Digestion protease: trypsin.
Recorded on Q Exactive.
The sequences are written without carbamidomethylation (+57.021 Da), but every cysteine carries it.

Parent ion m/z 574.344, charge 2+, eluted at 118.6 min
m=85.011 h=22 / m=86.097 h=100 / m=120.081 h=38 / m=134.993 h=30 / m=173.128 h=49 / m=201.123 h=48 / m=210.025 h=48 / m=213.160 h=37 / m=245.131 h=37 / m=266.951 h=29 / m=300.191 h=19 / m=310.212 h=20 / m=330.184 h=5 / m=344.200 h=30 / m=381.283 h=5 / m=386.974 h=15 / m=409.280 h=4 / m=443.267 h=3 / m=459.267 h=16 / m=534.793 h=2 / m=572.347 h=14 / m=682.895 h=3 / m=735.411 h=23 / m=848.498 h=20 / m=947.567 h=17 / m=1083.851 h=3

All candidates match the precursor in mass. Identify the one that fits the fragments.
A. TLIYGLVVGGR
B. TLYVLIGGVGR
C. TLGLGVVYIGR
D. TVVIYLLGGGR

D fits best.

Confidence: 99%
Identified fragments:
ion	m/z
Imm-L/I	86.097
a2+	173.128
b2+	201.123
internal-VI	213.160
b3+	300.191
y5+	459.267
y6+	572.347
y7+	735.411
y8+	848.498
y9+	947.567